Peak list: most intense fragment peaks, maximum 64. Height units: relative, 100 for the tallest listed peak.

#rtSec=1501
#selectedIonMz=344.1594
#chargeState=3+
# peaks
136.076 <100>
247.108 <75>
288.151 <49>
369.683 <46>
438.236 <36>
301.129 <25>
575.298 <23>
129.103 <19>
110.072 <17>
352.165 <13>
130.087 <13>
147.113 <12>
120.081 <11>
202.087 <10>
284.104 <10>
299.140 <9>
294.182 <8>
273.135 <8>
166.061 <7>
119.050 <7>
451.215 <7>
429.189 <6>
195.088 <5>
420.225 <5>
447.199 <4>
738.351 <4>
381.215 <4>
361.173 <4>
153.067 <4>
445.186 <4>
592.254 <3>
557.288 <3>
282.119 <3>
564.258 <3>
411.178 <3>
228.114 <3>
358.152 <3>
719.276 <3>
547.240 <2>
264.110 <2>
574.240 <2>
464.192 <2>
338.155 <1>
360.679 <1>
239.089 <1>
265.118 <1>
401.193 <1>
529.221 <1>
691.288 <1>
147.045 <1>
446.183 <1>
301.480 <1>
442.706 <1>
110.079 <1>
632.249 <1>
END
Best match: EYYHGSFK - firm
Mods: none
Error: +0.8 ppm
Share of listed intensity explained: 72%
Bonds covered: 7 of 7
From protein: Transmembrane protease serine 11A (TMPRSS11A, Q6ZMR5)
Position in protein: 49-56
Protein's organism: Homo sapiens
Fragment assignments:
mz,ion
110.072,imm. H
120.081,imm. F
129.103,y1-H2O+
130.087,y1-NH3+
136.076,imm. Y
147.113,y1+
195.088,int HG
264.110,int HGS-H2O
265.118,a2+
273.135,int YH-CO
282.119,int HGS
288.151,y5++
294.182,y2+
301.129,int YH
338.155,prec-H2O+++
358.152,int YHG
360.679,y6-H2O++
361.173,y6-NH3++
369.683,y6++
381.215,y3+
420.225,y4-H2O+
429.189,int HGSF
438.236,y4+
442.706,y7-NH3++
445.186,int YHGS
451.215,y7++
464.192,int YYH
557.288,y5-H2O+
575.298,y5+
632.249,b5-H2O+
719.276,b6-H2O+

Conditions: Sample species: Homo sapiens. Digestion: trypsin. Note that fragmentation was by HCD.